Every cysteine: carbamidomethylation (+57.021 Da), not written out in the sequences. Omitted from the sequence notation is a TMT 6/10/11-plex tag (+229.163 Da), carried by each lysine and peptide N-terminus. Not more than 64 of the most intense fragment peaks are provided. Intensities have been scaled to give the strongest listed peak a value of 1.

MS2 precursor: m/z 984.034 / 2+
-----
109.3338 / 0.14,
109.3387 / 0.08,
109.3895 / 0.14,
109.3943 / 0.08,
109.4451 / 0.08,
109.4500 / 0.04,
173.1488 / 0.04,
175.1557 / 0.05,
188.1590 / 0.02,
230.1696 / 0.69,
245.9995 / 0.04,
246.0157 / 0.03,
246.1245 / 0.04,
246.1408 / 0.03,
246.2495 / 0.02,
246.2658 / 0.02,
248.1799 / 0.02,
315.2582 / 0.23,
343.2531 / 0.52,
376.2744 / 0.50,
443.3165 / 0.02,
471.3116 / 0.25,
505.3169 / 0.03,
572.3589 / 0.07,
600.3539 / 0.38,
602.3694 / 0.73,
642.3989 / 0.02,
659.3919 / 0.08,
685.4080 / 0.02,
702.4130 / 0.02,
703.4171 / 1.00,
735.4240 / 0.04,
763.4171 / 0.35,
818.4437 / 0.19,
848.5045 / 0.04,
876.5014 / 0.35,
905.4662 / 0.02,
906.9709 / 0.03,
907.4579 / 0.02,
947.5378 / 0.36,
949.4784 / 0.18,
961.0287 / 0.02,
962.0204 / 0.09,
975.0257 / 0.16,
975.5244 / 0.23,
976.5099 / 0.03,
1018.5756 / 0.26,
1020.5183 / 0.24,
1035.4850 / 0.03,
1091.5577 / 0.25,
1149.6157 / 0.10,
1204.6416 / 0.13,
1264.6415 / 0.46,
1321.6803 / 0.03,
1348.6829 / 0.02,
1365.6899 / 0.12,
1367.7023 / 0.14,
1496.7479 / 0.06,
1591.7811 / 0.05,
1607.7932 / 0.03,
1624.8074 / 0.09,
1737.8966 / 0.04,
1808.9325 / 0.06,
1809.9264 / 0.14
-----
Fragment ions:
y4 703.42
y3 602.37
cleaved tag 230.17
b1 343.25
y1 376.27
b9 1264.64
b3 600.35
b6 947.54
b5 876.50
b4 763.42
b7 1018.58
y8 1091.56
b2 471.31
y7 1020.52
a1 315.26
parent-NH3(2+) 975.52
y5 818.44
y6 949.48
parent-H2O(2+) 975.03
y10 1367.70
y9 1204.64
b10 1365.69
b8 1149.62
y12 1624.81
a3 572.36
y11 1496.75
b12 1591.78
a4 735.42
a5 848.50
y2 505.32
y4-H2O 685.41
a2 443.32
First choice: IQEYLAAMDTPEK
Posterior probability: 99%
Modified residues: only the fixed ones
Elemental formula: C82[13C]8H145N17[15N]2O27S
Calculated mass: 1966.0487 Da
Share of listed intensity explained: 84%
Bond coverage: 12 of 12
Measured neutral mass: 1966.053 Da
Stretches of unproven order: none

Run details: The biological source of the sample is Oceanidesulfovibrio marinus. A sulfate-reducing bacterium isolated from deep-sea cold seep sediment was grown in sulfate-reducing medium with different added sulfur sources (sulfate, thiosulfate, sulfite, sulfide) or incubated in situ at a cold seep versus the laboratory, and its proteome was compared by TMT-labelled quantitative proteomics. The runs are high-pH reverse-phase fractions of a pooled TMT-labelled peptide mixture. The sample: run type: fraction series; strain: CS1; material: cells. The peptides result from digestion with trypsin. MS2 spectra: HCD, acquired on Q Exactive Plus.